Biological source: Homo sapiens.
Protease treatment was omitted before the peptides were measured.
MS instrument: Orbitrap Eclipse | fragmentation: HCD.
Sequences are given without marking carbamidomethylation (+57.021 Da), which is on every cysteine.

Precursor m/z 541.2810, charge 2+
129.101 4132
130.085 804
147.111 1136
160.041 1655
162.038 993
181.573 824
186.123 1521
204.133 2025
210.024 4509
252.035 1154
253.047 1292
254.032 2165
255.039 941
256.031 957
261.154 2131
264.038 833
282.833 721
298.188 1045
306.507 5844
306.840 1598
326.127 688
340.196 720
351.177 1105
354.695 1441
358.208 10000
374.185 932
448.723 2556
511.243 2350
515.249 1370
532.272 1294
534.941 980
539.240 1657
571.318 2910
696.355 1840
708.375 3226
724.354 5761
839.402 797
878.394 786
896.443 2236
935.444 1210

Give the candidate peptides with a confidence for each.
GKGMHGGVPGGK
Probability correct: 0.99

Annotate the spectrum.
147.111 y1 | 204.133 y2 | 261.154 y3 | 358.208 y4 | 571.318 y7 | 708.375 y8 | 354.695 y8++ | 896.443 y10 | 448.723 y10++ | 186.123 b2 | 374.185 b4 | 511.243 b5 | 724.354 b8 | 935.444 b11 | 129.101 y1-H2O | 130.085 y1-NH3 | 340.196 y4-H2O | 696.355 a8 | 532.272 precursor-H2O++ | 326.127 internal-GMH | 351.177 internal-HGGV